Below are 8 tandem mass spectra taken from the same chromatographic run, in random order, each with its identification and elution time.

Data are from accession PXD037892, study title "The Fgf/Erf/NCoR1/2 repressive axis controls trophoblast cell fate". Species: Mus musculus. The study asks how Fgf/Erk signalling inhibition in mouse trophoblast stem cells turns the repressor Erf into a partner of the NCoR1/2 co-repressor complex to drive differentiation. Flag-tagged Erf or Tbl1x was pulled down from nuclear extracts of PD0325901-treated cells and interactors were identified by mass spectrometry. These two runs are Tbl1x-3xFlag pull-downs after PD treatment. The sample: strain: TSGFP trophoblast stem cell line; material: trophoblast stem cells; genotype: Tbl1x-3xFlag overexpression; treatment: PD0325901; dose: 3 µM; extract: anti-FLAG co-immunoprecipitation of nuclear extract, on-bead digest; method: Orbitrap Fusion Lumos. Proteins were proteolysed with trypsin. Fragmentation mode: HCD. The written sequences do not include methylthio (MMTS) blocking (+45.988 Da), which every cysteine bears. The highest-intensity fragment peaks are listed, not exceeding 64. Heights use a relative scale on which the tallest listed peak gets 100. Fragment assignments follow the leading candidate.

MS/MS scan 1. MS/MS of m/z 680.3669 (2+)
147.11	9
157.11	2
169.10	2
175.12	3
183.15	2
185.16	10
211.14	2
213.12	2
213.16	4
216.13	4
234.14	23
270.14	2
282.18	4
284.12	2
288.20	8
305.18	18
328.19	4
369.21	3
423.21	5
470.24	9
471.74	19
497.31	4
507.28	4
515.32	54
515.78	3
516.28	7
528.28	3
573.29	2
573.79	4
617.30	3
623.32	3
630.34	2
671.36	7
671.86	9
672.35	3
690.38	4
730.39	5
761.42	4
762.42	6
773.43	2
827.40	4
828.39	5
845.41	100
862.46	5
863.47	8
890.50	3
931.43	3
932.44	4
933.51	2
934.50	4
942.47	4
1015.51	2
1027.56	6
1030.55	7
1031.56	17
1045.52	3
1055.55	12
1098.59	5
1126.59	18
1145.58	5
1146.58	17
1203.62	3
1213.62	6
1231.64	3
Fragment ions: 147.11 -> y1 +K; 234.14 -> y2 +S; 305.18 -> y3 +A; 515.32 -> y5 +PL; 630.34 -> y6 +D; 890.50 -> y8 +FI; 1203.62 -> y11 +PTD; 470.24 -> b4; 617.30 -> b5 +F; 730.39 -> b6 +I; 845.41 -> b7 +D; 423.21 -> b7++; 942.47 -> b8 +P; 471.74 -> b8++; 1055.55 -> b9 +L; 528.28 -> b9++; 1126.59 -> b10 +A; 1213.62 -> b11 +S; 216.13 -> y2-H2O; 497.31 -> y5-H2O; 827.40 -> b7-H2O; 828.39 -> b7-NH3; 1027.56 -> a9; 1098.59 -> a10; 671.36 -> parent-H2O++; 183.15 -> internal-PL-CO; 211.14 -> internal-PL; 282.18 -> internal-PLA; 369.21 -> internal-PLAS; 671.86 -> parent-H2O++ 13C
Suggested sequence: RPTDFIDPLASK - firm, 99%
Likely co-fragmented peptide: VIDPATATSVDLR (2+, m/z 679.37): 175.12 -> y1; 213.16 -> b2; 288.20 -> y2; 328.19 -> b3; 690.38 -> y6; 761.42 -> y7; 862.46 -> y8; 1030.55 -> y10; 1145.58 -> y11
RT (min): 100.6

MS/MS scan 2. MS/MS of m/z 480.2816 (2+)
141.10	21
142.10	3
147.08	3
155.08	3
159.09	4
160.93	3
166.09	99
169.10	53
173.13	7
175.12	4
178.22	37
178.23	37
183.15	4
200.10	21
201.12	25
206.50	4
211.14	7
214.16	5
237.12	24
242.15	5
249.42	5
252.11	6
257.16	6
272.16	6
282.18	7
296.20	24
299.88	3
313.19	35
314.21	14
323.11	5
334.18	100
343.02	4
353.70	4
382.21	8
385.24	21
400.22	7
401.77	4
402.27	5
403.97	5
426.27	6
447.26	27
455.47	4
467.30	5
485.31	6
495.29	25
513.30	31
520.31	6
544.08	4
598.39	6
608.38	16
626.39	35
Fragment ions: 166.09 -> y1 +F; 237.12 -> y2 +A; 334.18 -> y3 +P; 447.26 -> y4 +L; 201.12 -> b2 +LS; 314.21 -> b3 +L; 385.24 -> b4 +A; 513.30 -> b5 +Q; 626.39 -> b6 +L; 296.20 -> b3-H2O; 495.29 -> b5-H2O; 608.38 -> b6-H2O; 173.13 -> a2; 485.31 -> a5; 598.39 -> a6; 141.10 -> internal-PA-CO; 169.10 -> internal-PA; 183.15 -> internal-LP-CO; 200.10 -> internal-AQ; 211.14 -> internal-LP; 214.16 -> internal-QL-CO; 242.15 -> internal-QL; 272.16 -> internal-SLA; 282.18 -> internal-LPA; 313.19 -> internal-LAQ; 400.22 -> internal-SLAQ; 426.27 -> internal-LAQL
Suggested sequence: LSLAQLPAF - firm, 99%
RT (min): 176.3

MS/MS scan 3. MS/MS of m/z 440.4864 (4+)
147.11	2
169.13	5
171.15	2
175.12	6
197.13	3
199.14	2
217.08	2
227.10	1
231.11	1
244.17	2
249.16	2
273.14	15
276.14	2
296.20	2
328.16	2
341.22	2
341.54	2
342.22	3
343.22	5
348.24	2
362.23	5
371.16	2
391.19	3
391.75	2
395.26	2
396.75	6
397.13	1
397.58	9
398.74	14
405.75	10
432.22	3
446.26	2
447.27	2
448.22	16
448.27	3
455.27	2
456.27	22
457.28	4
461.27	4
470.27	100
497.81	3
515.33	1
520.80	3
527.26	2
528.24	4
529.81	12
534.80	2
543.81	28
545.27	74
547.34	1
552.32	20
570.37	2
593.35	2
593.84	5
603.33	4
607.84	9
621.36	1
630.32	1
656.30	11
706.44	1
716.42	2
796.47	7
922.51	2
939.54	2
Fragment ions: 175.12 -> y1 +R; 391.19 -> y3 +SE; 448.22 -> y4 +G; 545.27 -> y5 +P; 273.14 -> y5++; 362.23 -> b6++; 405.75 -> b7++ +S; 939.54 -> b8 +E; 470.27 -> b8++; 543.81 -> b9++ +F; 607.84 -> b10++ +Q; 527.26 -> y5-H2O; 528.24 -> y5-NH3; 656.30 -> y6-NH3; 328.16 -> y6-H2O++; 593.35 -> b5-NH3; 706.44 -> b6-NH3; 396.75 -> b7-H2O++; 922.51 -> b8-NH3; 461.27 -> b8-H2O++; 534.80 -> b9-H2O++; 217.08 -> internal-SE; 276.14 -> internal-FQ; 371.16 -> internal-PGSE
Suggested sequence: RRPSLLSEFQPGSER - firm, 99%
RT (min): 81.4

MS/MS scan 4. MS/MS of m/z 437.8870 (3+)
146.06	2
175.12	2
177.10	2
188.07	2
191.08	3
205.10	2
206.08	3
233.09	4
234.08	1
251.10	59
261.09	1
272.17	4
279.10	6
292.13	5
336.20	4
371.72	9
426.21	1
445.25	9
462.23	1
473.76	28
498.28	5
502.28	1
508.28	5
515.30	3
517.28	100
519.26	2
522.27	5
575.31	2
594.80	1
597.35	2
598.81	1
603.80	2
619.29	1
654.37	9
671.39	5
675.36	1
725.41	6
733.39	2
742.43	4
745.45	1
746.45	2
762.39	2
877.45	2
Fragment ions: 175.12 -> y1 +R; 272.17 -> y2 +P; 515.30 -> y4 +SR; 671.39 -> y6 +GV; 336.20 -> y6++; 742.43 -> y7 +A; 371.72 -> y7++; 445.25 -> y8++ +F; 473.76 -> y9++ +G; 517.28 -> y10++ +S; 598.81 -> y11++ +Y; 279.10 -> b2 +DY; 498.28 -> y4-NH3; 597.35 -> y5-NH3; 654.37 -> y6-NH3; 725.41 -> y7-NH3; 508.28 -> y10-H2O++; 261.09 -> b2-H2O; 251.10 -> a2; 177.10 -> internal-GF-CO; 205.10 -> internal-GF; 292.13 -> internal-SGF
Suggested sequence: DYSGFAGVSRPR - firm, 99%
RT (min): 73.9

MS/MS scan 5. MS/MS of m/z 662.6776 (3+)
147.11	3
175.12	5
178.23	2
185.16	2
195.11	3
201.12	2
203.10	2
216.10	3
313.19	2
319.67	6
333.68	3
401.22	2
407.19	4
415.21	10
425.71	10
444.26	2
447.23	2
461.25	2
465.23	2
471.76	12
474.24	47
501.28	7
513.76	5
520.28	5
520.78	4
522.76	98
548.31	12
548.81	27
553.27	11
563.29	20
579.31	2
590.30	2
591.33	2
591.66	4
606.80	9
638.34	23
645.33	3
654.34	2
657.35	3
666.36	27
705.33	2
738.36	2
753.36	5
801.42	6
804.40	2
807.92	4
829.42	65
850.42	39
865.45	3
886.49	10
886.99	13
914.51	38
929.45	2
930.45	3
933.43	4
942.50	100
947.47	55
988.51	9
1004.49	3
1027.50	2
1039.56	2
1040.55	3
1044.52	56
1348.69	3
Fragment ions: 175.12 -> y1 +R; 444.26 -> y4 +TPA; 501.28 -> y5 +G; 638.34 -> y6 +H; 319.67 -> y6++; 753.36 -> y7 +D; 850.42 -> y8 +P; 425.71 -> y8++; 947.47 -> y9 +P; 474.24 -> y9++; 1044.52 -> y10 +P; 522.76 -> y10++; 579.31 -> y11++ +L; 553.27 -> b5; 666.36 -> b6 +L; 333.68 -> b6++; 829.42 -> b7 +Y; 415.21 -> b7++; 942.50 -> b8 +L; 471.76 -> b8++; 1039.56 -> b9 +P; 520.28 -> b9++; 1348.69 -> b12 +PPD; 929.45 -> y9-H2O; 465.23 -> y9-H2O++; 1027.50 -> y10-NH3; 513.76 -> y10-H2O++; 801.42 -> a7; 914.51 -> a8; 195.11 -> internal-PP; 407.19 -> internal-PPPD
Suggested sequence: RPPSDLYLPPPDHGTPAR - firm, 99%
RT (min): 71.9

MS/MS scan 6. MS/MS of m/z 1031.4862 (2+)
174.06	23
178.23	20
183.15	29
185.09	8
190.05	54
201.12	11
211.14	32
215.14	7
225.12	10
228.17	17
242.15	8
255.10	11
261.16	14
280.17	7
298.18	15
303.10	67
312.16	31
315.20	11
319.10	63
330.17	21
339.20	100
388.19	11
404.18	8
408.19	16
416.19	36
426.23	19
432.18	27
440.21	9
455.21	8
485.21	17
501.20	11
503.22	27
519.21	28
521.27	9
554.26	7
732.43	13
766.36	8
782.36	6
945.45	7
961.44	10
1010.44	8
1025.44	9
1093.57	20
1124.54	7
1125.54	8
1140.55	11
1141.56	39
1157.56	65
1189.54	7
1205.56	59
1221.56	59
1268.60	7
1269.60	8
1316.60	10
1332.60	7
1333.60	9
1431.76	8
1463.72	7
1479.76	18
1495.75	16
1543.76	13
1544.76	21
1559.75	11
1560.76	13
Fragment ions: 261.16 -> y2 +NK; 408.19 -> y3 +M[+15.9949]; 521.27 -> y4 +L; 782.36 -> y6 +NM[+15.9949]; 1025.44 -> y8 +NE; 1221.56 -> y10 +PV; 1559.75 -> y13 +PLQ; 174.06 -> b1 +[+42.0106]-M; 303.10 -> b2 +E; 416.19 -> b3 +L; 503.22 -> b4 +S; 961.44 -> y8-CH4SO; 1157.56 -> y10-CH4SO; 1332.60 -> y11-NH3; 1495.75 -> y13-CH4SO; 485.21 -> b4-H2O; 388.19 -> a3; 280.17 -> internal-LSP-H2O; 298.18 -> internal-LSP; 312.16 -> internal-ELS-H2O; 330.17 -> internal-ELS; 339.20 -> internal-PLQ; 426.23 -> internal-SPLQ; 440.21 -> internal-PVNE; 554.26 -> internal-PVNEN; 1333.60 -> y11-NH3 13C; 1560.76 -> y13 13C
Suggested sequence: [+42.0106]-MELSPLQPVNENM[+15.9949]LM[+15.9949]NK - good, 85%; alternatively [+42.0106]-M[+15.9949]ELSPLQPVNENMLM[+15.9949]NK - speculative, 10%
RT (min): 157.5

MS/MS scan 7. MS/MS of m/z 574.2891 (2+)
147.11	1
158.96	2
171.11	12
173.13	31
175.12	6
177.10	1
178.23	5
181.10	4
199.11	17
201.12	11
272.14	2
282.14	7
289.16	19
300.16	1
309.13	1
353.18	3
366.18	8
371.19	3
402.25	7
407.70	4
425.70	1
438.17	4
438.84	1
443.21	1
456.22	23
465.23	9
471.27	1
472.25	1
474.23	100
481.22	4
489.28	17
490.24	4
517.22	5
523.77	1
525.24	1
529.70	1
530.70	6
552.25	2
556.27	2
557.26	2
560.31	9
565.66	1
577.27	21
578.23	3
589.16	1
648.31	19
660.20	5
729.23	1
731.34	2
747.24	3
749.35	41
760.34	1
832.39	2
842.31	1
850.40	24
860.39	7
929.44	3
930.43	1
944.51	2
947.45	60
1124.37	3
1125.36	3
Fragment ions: 175.12 -> y1 +R; 289.16 -> y2 +N; 490.24 -> y4 +SN; 577.27 -> y5 +S; 648.31 -> y6 +A; 749.35 -> y7 +T; 850.40 -> y8 +T; 425.70 -> y8++; 947.45 -> y9 +P; 474.23 -> y9++; 523.77 -> y10++ +V; 201.12 -> b2 +TV; 272.14 -> y2-NH3; 731.34 -> y7-H2O; 366.18 -> y7-H2O++; 832.39 -> y8-H2O; 929.44 -> y9-H2O; 930.43 -> y9-NH3; 465.23 -> y9-H2O++; 173.13 -> a2; 171.11 -> internal-PT-CO; 181.10 -> internal-PT-H2O; 199.11 -> internal-PT; 282.14 -> internal-PTT-H2O; 300.16 -> internal-PTT; 371.19 -> internal-PTTA
Suggested sequence: TVPTTASSNNR - firm, 99%
RT (min): 20.8

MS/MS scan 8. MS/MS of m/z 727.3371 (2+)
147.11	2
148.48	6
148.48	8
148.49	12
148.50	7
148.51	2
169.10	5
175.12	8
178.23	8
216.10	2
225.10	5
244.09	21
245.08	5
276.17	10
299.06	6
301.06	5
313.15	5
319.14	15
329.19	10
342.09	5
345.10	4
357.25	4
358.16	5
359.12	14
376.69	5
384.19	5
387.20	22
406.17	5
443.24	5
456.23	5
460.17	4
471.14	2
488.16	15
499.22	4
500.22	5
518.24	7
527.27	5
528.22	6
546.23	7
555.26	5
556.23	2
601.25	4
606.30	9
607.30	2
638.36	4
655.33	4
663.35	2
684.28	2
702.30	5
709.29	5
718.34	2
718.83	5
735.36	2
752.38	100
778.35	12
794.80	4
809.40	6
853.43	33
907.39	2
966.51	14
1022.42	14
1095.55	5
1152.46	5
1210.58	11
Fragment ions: 175.12 -> y1 +R; 456.23 -> y4 +GHS; 527.27 -> y5 +A; 655.33 -> y7 +GA; 752.38 -> y8 +P; 376.69 -> y8++; 853.43 -> y9 +T; 966.51 -> y10 +L; 1095.55 -> y11 +E; 1210.58 -> y12 +D; 244.09 -> b2 +DQ; 359.12 -> b3 +D; 488.16 -> b4 +E; 601.25 -> b5 +L; 702.30 -> b6 +T; 735.36 -> y8-NH3; 342.09 -> b3-NH3; 471.14 -> b4-NH3; 684.28 -> b6-H2O; 216.10 -> a2; 460.17 -> a4; 718.34 -> parent-H2O++; 718.83 -> parent-NH3++; 225.10 -> internal-HS; 245.08 -> internal-DE; 358.16 -> internal-DEL
Suggested sequence: DQDELTPGAAGHSR - firm, 99%
RT (min): 40.9